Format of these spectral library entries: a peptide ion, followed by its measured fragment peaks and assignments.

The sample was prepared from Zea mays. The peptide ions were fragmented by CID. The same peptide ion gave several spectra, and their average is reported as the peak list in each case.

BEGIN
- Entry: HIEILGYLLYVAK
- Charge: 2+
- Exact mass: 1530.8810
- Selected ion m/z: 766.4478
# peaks
mz: 2.000, int: 1
mz: 3.000, int: 2
mz: 8.000, int: 1
mz: 223.151, int: 58 "a2"
mz: 251.147, int: 72 "b2"
mz: 317.214, int: 35 "y3"
mz: 362.177, int: 32 "b3-H2O"
mz: 380.186, int: 68 "b3"
mz: 459.217, int: 27
mz: 465.278, int: 23 "a4"
mz: 470.260, int: 39 "b8 2+"
mz: 480.276, int: 64 "y4"
mz: 493.270, int: 91 "b4"
mz: 526.801, int: 53 "b9 2+"
mz: 531.225, int: 25
mz: 566.284, int: 44
mz: 593.354, int: 35 "y5"
mz: 606.350, int: 76 "b5"
mz: 608.334, int: 36 "b10 2+"
mz: 663.369, int: 39 "b6"
mz: 706.438, int: 30 "y6"
mz: 757.436, int: 28 "precursor-H2O 2+"
mz: 799.438, int: 15
mz: 803.463, int: 18
mz: 826.432, int: 62 "b7"
mz: 869.441, int: 71
mz: 869.503, int: 20 "y7"
mz: 896.428, int: 18
mz: 926.523, int: 100 "y8"
mz: 939.515, int: 76 "b8"
mz: 1039.607, int: 56 "y9"
mz: 1052.603, int: 84 "b9"
mz: 1152.685, int: 32 "y10"
mz: 1215.673, int: 20 "b10"
mz: 1281.732, int: 77 "y11"
mz: 1314.722, int: 17 "b11"
mz: 1395.829, int: 17
END
Match confidence: 99%

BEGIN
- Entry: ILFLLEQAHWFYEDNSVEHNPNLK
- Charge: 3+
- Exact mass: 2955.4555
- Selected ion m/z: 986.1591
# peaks
mz: 471.284, int: 37 "y4"
mz: 487.319, int: 36 "b4"
mz: 539.241, int: 17
mz: 576.286, int: 26 "y10 2+"
mz: 585.324, int: 23 "y5"
mz: 600.404, int: 21 "b5"
mz: 633.795, int: 19 "y11 2+"
mz: 638.319, int: 21
mz: 639.314, int: 19
mz: 699.316, int: 17
mz: 709.349, int: 17
mz: 722.381, int: 23 "y6"
mz: 842.486, int: 100
mz: 851.427, int: 25 "y7"
mz: 910.756, int: 35 "y22 3+"
mz: 941.554, int: 45
mz: 946.419, int: 14 "y15 2+"
mz: 947.431, int: 16
mz: 948.786, int: 24
mz: 980.479, int: 28 "precursor-NH3 3+"
mz: 1015.450, int: 20
mz: 1050.471, int: 16 "y17 2+"
mz: 1050.972, int: 26 "y17 2+ isotope"
mz: 1054.639, int: 34
mz: 1114.501, int: 26 "y18 2+"
mz: 1129.541, int: 18
mz: 1167.723, int: 30
mz: 1179.019, int: 19 "y19 2+"
mz: 1179.520, int: 42 "y19 2+ isotope"
mz: 1235.556, int: 31 "y20 2+"
mz: 1292.602, int: 21
mz: 1332.684, int: 11
mz: 1365.634, int: 15 "y22 2+"
END
Match confidence: 99%

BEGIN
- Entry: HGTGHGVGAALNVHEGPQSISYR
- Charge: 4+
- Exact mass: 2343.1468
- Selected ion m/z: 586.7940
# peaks
mz: 245.608, int: 16 "b5 2+"
mz: 274.118, int: 21 "b6 2+"
mz: 302.092, int: 40
mz: 373.165, int: 20
mz: 401.160, int: 18
mz: 480.232, int: 15
mz: 536.761, int: 34 "b12 2+"
mz: 547.227, int: 23 "b6"
mz: 577.239, int: 12
mz: 601.310, int: 23
mz: 625.320, int: 16 "y5"
mz: 658.332, int: 100
mz: 693.830, int: 12 "y12 2+"
mz: 704.343, int: 14
mz: 736.362, int: 18 "y22 3+"
mz: 753.389, int: 17 "y6"
mz: 771.412, int: 69
mz: 785.888, int: 15 "y14 2+"
mz: 821.410, int: 12 "y15 2+"
mz: 845.389, int: 10 "b10"
mz: 849.921, int: 29 "y16 2+"
mz: 850.424, int: 52 "y7"
mz: 907.453, int: 68 "y8"
mz: 986.511, int: 15
mz: 1036.493, int: 39 "y9"
mz: 1173.552, int: 21 "y10"
END
Match confidence: 99%

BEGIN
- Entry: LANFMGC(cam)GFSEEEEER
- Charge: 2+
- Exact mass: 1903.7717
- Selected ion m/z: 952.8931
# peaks
mz: 418.238, int: 15 "a4"
mz: 446.233, int: 14 "b4"
mz: 478.173, int: 6
mz: 484.248, int: 5
mz: 562.239, int: 5 "y4"
mz: 577.274, int: 13 "b5"
mz: 691.285, int: 9 "y5"
mz: 701.351, int: 7
mz: 716.320, int: 5
mz: 766.331, int: 3
mz: 777.290, int: 6 "b7-NH3"
mz: 851.337, int: 3 "b8"
mz: 860.819, int: 5 "y14 2+"
mz: 907.345, int: 16 "y7"
mz: 909.372, int: 3
mz: 925.109, int: 4
mz: 943.885, int: 8 "precursor-H2O 2+"
mz: 944.368, int: 10 "precursor-NH3 2+"
mz: 944.881, int: 15 "precursor-NH3 2+ isotope"
mz: 954.911, int: 62
mz: 955.450, int: 100
mz: 955.781, int: 32
mz: 956.117, int: 6
mz: 998.401, int: 3 "b9"
mz: 1018.481, int: 4
mz: 1054.420, int: 6 "y8"
mz: 1085.442, int: 4 "b10"
mz: 1109.431, int: 3
mz: 1111.444, int: 9 "y9"
mz: 1205.055, int: 5
mz: 1219.585, int: 3
mz: 1271.472, int: 7 "y10"
mz: 1328.484, int: 12 "y11"
mz: 1329.504, int: 10 "y11 isotope"
mz: 1459.525, int: 3 "y12"
END
Match confidence: 99%

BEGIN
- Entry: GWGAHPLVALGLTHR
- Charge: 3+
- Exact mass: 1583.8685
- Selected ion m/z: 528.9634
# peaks
mz: 251.147, int: 15
mz: 352.191, int: 11 "int(LTH)"
mz: 360.673, int: 29
mz: 398.212, int: 12
mz: 406.237, int: 4
mz: 406.709, int: 6
mz: 407.717, int: 8
mz: 413.218, int: 27 "y3"
mz: 466.232, int: 16
mz: 491.244, int: 10
mz: 506.236, int: 7
mz: 507.228, int: 4
mz: 509.224, int: 10 "b5"
mz: 510.219, int: 6 "b5 isotope"
mz: 526.304, int: 15 "y4"
mz: 530.625, int: 14
mz: 575.330, int: 5
mz: 577.338, int: 9
mz: 578.269, int: 6
mz: 579.310, int: 21
mz: 583.322, int: 100 "y5"
mz: 593.815, int: 7
mz: 616.371, int: 8
mz: 646.357, int: 8
mz: 654.357, int: 7
mz: 671.381, int: 27 "y13 2+"
mz: 672.196, int: 5
mz: 678.383, int: 16 "y6-H2O"
mz: 696.410, int: 51 "y6"
mz: 699.334, int: 35
mz: 699.363, int: 25
mz: 699.879, int: 15
mz: 713.427, int: 21
mz: 715.429, int: 6
mz: 719.354, int: 24 "b7"
mz: 720.344, int: 19
mz: 730.315, int: 4
mz: 735.364, int: 6
mz: 762.401, int: 5
mz: 767.446, int: 44 "y7"
mz: 806.933, int: 13
mz: 812.414, int: 28
mz: 818.418, int: 27 "b8"
mz: 845.398, int: 6
mz: 861.453, int: 8 "a9"
mz: 872.449, int: 4
mz: 889.458, int: 38 "b9"
mz: 890.450, int: 27 "b9 isotope"
mz: 911.484, int: 25
mz: 1010.550, int: 8
mz: 1076.650, int: 23 "y10"
END
Match confidence: 99%

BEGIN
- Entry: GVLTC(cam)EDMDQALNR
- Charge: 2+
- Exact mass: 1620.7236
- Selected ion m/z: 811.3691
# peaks
mz: 371.223, int: 11 "b4"
mz: 402.240, int: 6 "y3"
mz: 423.253, int: 3
mz: 473.275, int: 12 "y4"
mz: 502.259, int: 5
mz: 531.253, int: 4 "b5"
mz: 585.163, int: 9
mz: 601.330, int: 12 "y5"
mz: 626.250, int: 10 "y10 2+"
mz: 642.287, int: 4 "b6-H2O"
mz: 645.281, int: 2
mz: 660.288, int: 5 "b6"
mz: 665.794, int: 5
mz: 667.766, int: 8 "y11-H2O 2+"
mz: 676.771, int: 30 "y11 2+"
mz: 683.368, int: 8
mz: 695.329, int: 4
mz: 701.324, int: 3
mz: 716.359, int: 21 "y6"
mz: 724.306, int: 10 "y12-H2O 2+"
mz: 726.330, int: 5
mz: 733.313, int: 28 "y12 2+"
mz: 747.322, int: 7 "a7"
mz: 755.393, int: 4
mz: 775.319, int: 5 "b7"
mz: 796.264, int: 4
mz: 802.356, int: 19 "precursor-H2O 2+"
mz: 803.831, int: 8
mz: 804.837, int: 9
mz: 813.344, int: 96
mz: 813.391, int: 10
mz: 813.862, int: 100
mz: 847.396, int: 15 "y7"
mz: 867.374, int: 5
mz: 943.323, int: 9
mz: 962.425, int: 27 "y8"
mz: 966.443, int: 15
mz: 1017.494, int: 6
mz: 1025.475, int: 4
mz: 1041.535, int: 11
mz: 1042.518, int: 7
mz: 1053.470, int: 7
mz: 1091.465, int: 19 "y9"
mz: 1111.464, int: 4
mz: 1251.494, int: 16 "y10"
mz: 1330.575, int: 3
mz: 1352.541, int: 18 "y11"
mz: 1366.517, int: 3
END
Match confidence: 99%